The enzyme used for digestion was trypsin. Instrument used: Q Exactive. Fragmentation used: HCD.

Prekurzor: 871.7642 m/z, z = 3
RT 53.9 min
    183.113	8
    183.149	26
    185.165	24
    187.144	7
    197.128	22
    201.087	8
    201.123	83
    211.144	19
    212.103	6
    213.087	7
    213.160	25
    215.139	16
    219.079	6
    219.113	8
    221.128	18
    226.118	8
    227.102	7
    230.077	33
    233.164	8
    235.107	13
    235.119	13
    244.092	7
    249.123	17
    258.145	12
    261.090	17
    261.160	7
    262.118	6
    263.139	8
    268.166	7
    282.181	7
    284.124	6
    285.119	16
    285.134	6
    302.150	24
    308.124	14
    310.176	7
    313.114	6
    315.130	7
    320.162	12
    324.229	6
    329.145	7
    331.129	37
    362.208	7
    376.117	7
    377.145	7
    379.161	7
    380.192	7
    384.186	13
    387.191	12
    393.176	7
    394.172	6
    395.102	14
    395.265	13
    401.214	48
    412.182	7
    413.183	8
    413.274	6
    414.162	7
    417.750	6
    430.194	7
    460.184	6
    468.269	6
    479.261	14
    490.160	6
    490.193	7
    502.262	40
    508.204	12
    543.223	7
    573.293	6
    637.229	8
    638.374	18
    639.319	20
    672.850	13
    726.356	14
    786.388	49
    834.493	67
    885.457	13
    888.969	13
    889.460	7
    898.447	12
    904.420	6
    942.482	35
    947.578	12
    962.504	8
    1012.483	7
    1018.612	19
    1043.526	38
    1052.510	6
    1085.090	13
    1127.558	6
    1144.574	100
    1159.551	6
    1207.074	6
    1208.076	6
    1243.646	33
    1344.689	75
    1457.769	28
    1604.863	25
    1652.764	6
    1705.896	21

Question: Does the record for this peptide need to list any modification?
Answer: No, there is none to report.

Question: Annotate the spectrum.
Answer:
mz,ion
401.214,y3
502.262,y4
639.319,y5
320.162,y5 2+
786.388,y6
885.457,y7
942.482,y8
1043.526,y9
1144.574,y10
1243.646,y11
1344.689,y12
672.850,y12 2+
1457.769,y13
1604.863,y14
1705.896,y15
888.969,y16 2+
962.504,y17 2+
1207.074,y22 2+
201.123,b2
258.145,b3
430.194,b5
384.186,y3-NH3
1127.558,y10-NH3
183.113,b2-H2O
412.182,b5-H2O
543.223,b6-H2O
187.144,int. IT-CO
197.128,int. IT-H2O
215.139,int. IT
219.113,int. FA
221.128,int. TF-CO
227.102,int. PE
230.077,int. GGD
233.164,int. FI-CO
249.123,int. TF
261.090,int. ME
261.160,int. FI
285.134,int. FH
329.145,int. VGGD
362.208,int. TFI
376.117,int. DME

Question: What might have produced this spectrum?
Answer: TVGGDMEFATFITVTTGVFHTPER
Estimated probability: 99%
Could also be: -

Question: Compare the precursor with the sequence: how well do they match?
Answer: Theory gives m/z 871.7600; the error is then +4.8 ppm.